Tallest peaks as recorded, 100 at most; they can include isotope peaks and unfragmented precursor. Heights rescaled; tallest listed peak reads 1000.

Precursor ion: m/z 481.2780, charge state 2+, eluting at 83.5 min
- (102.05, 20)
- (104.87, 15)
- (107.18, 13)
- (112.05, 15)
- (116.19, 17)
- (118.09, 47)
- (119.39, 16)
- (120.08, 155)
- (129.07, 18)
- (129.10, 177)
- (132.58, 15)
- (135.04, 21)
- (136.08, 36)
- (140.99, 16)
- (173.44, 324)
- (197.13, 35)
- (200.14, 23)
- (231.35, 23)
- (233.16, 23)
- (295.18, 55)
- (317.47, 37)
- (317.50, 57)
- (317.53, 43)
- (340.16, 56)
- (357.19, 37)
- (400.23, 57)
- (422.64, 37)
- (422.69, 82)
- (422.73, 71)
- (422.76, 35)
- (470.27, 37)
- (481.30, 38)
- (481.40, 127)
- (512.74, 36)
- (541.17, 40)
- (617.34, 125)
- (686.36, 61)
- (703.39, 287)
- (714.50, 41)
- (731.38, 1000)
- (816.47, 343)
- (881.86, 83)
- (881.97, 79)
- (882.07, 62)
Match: AERLFNLV
Est. probability: 0.98
Molecular formula: C44H72N12O12 | Theoretical neutral mass: 960.5393 Da | Precursor mass error: +2.3 ppm | Matched intensity: 45% | Backbone bonds with an ion: 5 of 7 | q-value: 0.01 | Protein match: DnaJ homolog subfamily C member 11 (DNAJC11, Q9NVH1) | Neutral mass: 960.541 Da
Peak labels: 118.09 y1+ | 357.19 b3+ | 470.27 b4+ | 617.34 b5+ | 731.38 b6+ | 340.16 b3-NH3+ | 703.39 a6+ | 102.05 imm. E | 120.08 imm. F

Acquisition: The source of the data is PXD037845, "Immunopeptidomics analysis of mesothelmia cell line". Species of origin: Homo sapiens. Digestion protocol: none (no protease). MS/MS acquired on Orbitrap Fusion.